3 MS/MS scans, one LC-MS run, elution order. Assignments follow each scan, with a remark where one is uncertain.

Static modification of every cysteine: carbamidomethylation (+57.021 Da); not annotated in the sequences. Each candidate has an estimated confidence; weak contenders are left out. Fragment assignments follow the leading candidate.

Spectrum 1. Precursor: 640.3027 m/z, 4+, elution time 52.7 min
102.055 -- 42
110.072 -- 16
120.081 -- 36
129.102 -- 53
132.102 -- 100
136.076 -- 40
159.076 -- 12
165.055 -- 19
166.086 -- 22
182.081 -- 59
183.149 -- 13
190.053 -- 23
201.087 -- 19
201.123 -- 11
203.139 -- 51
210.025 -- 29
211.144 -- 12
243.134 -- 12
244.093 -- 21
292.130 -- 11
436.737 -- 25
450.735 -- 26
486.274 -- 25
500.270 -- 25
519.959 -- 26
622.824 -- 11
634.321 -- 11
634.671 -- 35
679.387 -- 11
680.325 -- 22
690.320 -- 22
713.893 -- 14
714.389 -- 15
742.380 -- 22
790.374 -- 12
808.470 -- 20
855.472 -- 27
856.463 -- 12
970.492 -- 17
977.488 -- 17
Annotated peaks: y1 = 132.102 | y2 = 203.139 | b5 = 690.320 | b7 2+ = 450.735 | b8 2+ = 500.270 | b11 2+ = 622.824 | b12 2+ = 680.325 | b14 2+ = 790.374 | immonium E = 102.055 | immonium Y = 136.076
Top hit: M(ox)REKEPIVGSTDYGKDEDSAEAL as its M+2 isotope, probability 0.90
Calculated mass: 2555.1697 Da
Neutral mass: 2557.182 Da (M+2 peak)
Order not fixed by the main ion series: M1-E5, P6-I7, G9-T11, Y13-G14, K15-E21

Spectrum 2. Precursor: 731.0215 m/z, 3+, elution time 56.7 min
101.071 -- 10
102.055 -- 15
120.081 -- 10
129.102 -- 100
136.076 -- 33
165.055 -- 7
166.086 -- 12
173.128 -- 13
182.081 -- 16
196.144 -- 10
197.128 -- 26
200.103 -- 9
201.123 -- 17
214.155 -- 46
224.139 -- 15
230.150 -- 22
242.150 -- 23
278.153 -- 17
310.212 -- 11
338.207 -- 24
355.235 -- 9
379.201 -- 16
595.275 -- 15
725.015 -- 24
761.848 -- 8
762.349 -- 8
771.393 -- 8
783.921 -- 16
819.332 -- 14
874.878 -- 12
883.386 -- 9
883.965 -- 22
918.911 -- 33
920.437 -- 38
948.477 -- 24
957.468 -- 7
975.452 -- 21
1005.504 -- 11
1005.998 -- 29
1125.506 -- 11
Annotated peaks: y2 = 278.153 | y3 = 379.201 | y5 = 595.275 | y8 = 920.437 | y13 2+ = 761.848 | y15 2+ = 883.386 | y16 2+ = 918.911 | y17 2+ = 975.452 | b2 = 242.150 | b3 = 355.235 | y15-NH3 2+ = 874.878 | b2-H2O = 224.139 | b3-NH3 = 338.207 | b10-H2O = 1125.506 | a1 = 101.071 | a2 = 214.155 | parent-H2O 3+ = 725.015 | internal AQ = 200.103 | internal TK = 230.150 | immonium E = 102.055 | y13 2+ 13C = 762.349
Top hit: QLIAQDN(deam)ETEKPIDSETKM, probability 0.80
Neutral mass: 2190.043 Da

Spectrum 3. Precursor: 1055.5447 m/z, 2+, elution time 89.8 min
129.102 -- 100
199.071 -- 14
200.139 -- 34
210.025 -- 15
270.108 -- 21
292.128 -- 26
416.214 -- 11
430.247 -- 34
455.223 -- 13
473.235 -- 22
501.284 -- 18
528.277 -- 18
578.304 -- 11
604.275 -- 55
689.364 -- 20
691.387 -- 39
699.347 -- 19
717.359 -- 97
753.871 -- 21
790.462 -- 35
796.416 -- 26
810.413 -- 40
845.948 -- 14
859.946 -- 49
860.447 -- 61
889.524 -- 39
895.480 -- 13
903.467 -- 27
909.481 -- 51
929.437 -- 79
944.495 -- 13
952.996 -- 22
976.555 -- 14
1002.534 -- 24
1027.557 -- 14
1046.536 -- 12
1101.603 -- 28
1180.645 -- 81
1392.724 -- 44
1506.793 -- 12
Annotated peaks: y2 = 292.128 | y10 = 1180.645 | y12 = 1392.724 | b4 = 416.214 | b5 = 473.235 | b6 = 604.275 | b7 = 717.359 | b9 = 929.437 | b14 2+ = 753.871 | b15 2+ = 810.413 | b16 2+ = 859.946 | b17 2+ = 909.481 | b18 2+ = 952.996 | b2-H2O = 199.071 | b3-H2O = 270.108 | b5-H2O = 455.223 | b7-H2O = 699.347 | a7 = 689.364 | parent-NH3 2+ = 1046.536 | internal AK = 200.139 | internal KGML = 430.247 | internal PKNTH = 578.304 | internal PKNTHI = 691.387 | b16 2+ 13C = 860.447
Top hit: DTAKGMLPDPKNTHIVVSW as its M+1 isotope, probability 0.99
Calculated mass: 2108.0725 Da
Neutral mass: 2109.075 Da (M+1 peak)
Order not fixed by the main ion series: D1-K4, P8-D9, P10-H14

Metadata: The biological material was derived from Homo sapiens. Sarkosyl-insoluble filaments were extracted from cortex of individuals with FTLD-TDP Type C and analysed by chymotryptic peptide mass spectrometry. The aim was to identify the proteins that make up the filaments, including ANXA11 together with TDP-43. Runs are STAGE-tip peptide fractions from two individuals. Experimental condition: material: prefrontal cortex, sarkosyl-insoluble filament extract; clinical group: FTLD-TDP type C; extract: sarkosyl-insoluble, chymotrypsin digest; fraction: 1. The proteins had been digested by chymotrypsin. Instrument = Q Exactive Plus; fragmentation = HCD.